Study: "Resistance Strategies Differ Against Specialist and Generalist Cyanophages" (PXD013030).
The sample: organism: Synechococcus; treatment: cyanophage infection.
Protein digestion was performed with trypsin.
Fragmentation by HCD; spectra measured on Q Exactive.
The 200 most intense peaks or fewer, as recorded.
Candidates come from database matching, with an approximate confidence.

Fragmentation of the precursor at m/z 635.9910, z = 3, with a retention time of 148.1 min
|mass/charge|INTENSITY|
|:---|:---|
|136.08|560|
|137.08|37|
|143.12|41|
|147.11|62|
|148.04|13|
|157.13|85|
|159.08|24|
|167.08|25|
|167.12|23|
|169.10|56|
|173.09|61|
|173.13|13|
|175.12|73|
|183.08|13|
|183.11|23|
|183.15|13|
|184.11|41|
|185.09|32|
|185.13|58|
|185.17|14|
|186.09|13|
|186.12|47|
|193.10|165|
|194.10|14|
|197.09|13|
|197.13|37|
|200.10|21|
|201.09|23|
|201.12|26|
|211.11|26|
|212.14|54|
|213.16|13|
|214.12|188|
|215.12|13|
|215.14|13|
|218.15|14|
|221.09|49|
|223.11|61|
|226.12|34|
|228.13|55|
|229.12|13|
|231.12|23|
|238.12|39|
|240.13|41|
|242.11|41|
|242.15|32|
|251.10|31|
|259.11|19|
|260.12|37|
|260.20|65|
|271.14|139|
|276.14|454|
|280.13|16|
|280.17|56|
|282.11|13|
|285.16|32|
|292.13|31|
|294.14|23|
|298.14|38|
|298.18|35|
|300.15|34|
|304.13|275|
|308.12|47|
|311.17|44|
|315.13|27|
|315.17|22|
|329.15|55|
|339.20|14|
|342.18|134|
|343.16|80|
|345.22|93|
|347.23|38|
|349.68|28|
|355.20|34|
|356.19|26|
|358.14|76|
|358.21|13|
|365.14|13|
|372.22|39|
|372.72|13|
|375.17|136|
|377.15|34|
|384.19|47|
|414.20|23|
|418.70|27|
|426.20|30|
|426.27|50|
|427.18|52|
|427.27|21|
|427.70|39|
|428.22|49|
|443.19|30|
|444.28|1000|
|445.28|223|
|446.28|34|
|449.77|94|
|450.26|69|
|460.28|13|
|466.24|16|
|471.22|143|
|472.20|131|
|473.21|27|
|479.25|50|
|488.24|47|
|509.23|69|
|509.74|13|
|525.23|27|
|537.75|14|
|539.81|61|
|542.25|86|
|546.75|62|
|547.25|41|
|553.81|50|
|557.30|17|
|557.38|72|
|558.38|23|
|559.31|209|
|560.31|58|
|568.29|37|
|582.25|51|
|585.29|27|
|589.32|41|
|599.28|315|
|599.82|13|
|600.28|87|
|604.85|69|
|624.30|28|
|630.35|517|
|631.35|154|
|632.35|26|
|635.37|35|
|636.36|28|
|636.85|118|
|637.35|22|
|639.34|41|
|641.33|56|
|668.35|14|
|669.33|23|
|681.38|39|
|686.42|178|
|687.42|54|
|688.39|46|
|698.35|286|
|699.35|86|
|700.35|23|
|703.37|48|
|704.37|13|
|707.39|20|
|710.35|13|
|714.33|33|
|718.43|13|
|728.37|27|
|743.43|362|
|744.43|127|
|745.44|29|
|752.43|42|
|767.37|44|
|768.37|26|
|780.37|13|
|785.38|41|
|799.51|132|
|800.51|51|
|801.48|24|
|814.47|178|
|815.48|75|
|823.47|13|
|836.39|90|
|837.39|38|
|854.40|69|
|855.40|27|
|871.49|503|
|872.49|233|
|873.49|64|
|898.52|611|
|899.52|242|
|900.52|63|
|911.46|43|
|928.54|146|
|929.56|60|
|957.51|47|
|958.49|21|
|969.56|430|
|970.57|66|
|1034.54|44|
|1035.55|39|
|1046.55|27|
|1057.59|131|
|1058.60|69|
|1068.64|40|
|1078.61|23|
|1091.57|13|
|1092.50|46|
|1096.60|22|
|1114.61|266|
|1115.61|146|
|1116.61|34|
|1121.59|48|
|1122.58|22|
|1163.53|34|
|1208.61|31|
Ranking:
- (cam)-VNAEQVSSYGALADPSLK (prob. 0.70)
Interpreted peaks: imm(Y) 136.08, imm(Y) iso1 137.08, y1 147.11, internal-AL-CO 157.13, internal-PS-H2O 167.08, internal-AE-CO 173.09, internal-SL-CO 173.13, internal-AE-H2O 183.08, internal-SL-H2O 183.11, internal-PS 185.09, internal-AL 185.13, internal-NA 186.09, internal-YG-CO 193.10, internal-YG-CO iso1 194.10, internal-AE 201.09, internal-SL 201.12, internal-YG 221.09, internal-SY-CO 223.11, internal-QV 228.13, internal-GAL 242.15, internal-SY 251.10, y2 260.20, b2 271.14, internal-PSL-H2O 280.17, internal-YGA 292.13, internal-PSL 298.18, internal-SYG 308.12, internal-NAE 315.13, internal-QVS 315.17, internal-AEQ 329.15, b3 342.18, y3 347.23, y7++ 372.22, y7++ iso1 372.72, y4-H2O 426.27, y4-H2O iso1 427.27, internal-AEQV 428.22, internal-NAEQ 443.19, y4 444.28, y4 iso1 445.28, b4 471.22, y5 559.31, y5 iso1 560.31, b5-NH3 582.25, b5 599.28, b5 iso1 600.28, y6 630.35, y6 iso1 631.35, y6 iso2 632.35, b6 698.35, b6 iso1 699.35, b6 iso2 700.35, y7 743.43, y7 iso1 744.43, y7 iso2 745.44, b7-H2O 767.37, b7-H2O iso1 768.37, b7 785.38, y8 814.47, b8-H2O 854.40, b8-H2O iso1 855.40, y9 871.49, y9 iso1 872.49, y9 iso2 873.49, y10 1034.54, y10 iso1 1035.55, b10 1092.50, y11 1121.59, y11 iso1 1122.58, b11 1163.53, y12 1208.61